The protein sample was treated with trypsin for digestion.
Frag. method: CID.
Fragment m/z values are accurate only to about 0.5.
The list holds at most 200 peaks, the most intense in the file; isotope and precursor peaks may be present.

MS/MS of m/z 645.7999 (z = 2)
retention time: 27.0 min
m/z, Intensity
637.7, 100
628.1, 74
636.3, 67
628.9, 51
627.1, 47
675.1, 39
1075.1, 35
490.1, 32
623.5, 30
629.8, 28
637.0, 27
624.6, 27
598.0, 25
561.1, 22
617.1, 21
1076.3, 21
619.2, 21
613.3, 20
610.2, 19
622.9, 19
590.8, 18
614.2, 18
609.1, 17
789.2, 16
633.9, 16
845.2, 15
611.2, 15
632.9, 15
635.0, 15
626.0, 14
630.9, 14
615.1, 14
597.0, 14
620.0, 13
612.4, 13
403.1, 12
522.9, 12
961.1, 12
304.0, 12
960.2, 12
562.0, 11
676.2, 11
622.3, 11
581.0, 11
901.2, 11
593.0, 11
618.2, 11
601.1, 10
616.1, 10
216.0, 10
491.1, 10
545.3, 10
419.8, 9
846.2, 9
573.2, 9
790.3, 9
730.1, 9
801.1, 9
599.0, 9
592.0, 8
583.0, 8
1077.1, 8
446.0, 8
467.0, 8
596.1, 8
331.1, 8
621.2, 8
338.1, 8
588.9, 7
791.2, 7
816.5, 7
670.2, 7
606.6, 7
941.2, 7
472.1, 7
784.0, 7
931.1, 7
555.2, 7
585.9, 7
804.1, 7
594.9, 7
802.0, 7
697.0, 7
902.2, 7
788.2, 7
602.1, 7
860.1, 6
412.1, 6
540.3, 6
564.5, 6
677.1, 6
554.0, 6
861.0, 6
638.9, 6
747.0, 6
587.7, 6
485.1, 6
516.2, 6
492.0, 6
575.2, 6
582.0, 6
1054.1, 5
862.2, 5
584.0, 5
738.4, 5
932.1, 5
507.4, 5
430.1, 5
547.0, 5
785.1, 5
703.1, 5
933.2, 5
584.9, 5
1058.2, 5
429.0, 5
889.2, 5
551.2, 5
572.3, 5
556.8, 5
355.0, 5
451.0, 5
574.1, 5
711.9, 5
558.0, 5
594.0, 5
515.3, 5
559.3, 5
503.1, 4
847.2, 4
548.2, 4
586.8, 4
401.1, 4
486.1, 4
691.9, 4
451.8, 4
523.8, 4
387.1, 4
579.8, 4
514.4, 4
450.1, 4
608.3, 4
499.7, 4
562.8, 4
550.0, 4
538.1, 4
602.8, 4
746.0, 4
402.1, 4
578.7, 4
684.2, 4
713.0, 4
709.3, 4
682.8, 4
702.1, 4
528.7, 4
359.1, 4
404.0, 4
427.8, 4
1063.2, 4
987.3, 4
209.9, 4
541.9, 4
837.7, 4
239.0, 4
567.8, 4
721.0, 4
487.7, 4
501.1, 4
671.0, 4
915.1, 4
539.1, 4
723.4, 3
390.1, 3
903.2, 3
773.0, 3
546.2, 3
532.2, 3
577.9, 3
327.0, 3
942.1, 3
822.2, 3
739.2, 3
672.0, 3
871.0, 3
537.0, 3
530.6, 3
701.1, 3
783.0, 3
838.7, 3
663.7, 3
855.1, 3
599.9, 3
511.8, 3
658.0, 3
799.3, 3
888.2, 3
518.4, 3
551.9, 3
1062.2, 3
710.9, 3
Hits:
1) SQDDGLNASVER | very high
PTMs: none
Chemical formula: C50H83N17O23
Share of listed intensity explained: 22%
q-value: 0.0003
Measured neutral mass: 1289.585 Da
Residues whose order the peaks leave open: S1-Q2, E11-R12
What each peak is:
b2 216.0
y2 304.0
y3 403.1
y3 isotope 404.0
b4 446.0
y4 490.1
y4 isotope 491.1
y5 561.1
b6-18 598.0
parent-17^2+ 637.7
y6 675.1
y6 isotope 676.2
b7 730.1
y7 788.2
b8 801.1
y8 845.2
y8 isotope 846.2
b9 888.2
y9 960.2
b10 987.3
y10 1075.1
y10 isotope 1076.3